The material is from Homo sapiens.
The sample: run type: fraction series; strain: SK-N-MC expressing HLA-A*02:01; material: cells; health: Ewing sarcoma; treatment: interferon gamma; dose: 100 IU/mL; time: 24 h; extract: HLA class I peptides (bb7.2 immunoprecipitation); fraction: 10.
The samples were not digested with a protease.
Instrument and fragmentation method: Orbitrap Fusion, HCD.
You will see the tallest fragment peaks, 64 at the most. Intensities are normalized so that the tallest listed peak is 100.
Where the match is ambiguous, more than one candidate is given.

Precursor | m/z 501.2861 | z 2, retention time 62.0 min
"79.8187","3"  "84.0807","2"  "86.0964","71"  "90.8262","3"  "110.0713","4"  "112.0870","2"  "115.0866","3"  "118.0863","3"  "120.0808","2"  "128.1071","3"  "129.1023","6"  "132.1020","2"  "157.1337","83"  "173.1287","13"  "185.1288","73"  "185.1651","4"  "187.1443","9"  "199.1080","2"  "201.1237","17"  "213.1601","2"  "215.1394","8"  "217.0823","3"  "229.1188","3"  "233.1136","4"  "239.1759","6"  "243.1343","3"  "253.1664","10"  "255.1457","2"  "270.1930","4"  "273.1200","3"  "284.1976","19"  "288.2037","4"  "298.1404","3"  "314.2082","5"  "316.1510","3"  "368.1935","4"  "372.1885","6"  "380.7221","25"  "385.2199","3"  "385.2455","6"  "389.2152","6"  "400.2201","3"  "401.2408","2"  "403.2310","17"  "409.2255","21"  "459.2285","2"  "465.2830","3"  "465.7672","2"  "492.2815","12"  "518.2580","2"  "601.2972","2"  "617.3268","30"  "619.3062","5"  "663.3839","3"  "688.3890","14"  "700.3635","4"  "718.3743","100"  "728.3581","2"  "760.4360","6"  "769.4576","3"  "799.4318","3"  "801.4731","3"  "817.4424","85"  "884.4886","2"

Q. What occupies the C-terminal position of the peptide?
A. Valine, i.e. V.

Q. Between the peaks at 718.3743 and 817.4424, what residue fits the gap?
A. The gap equals 99.0681 and corresponds to valine (V), which has a residue mass of 99.0684.

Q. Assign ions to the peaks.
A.
* 118.09 = y1 +V
* 233.11 = y2 +D
* 389.22 = y3 +R
* 617.33 = y5 +DL
* 718.37 = y6 +T
* 817.44 = y7 +V
* 409.23 = y7^2
* 465.77 = y8^2 +L
* 185.13 = b2 +AL
* 284.20 = b3 +V
* 385.25 = b4 +T
* 769.46 = b7 +DLR
* 884.49 = b8 +D
* 372.19 = y3-NH3
* 700.36 = y6-H2O
* 799.43 = y7-H2O
* 400.22 = y7-H2O^2
* 157.13 = a2
* 492.28 = precursor-H2O^2
* 173.13 = internal VT-CO
* 185.17 = internal LV-CO
* 201.12 = internal VT
* 213.16 = internal LV
* 217.08 = internal TD
* 229.12 = internal DL
* 270.19 = internal LR
* 298.14 = internal VTD-H2O
* 314.21 = internal LVT
* 316.15 = internal VTD
* 385.22 = internal DLR
* 86.10 = L/I immonium
* 112.09 = R-NH3 immonium

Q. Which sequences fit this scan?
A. ALVTDLRDV
Match confidence: 0.99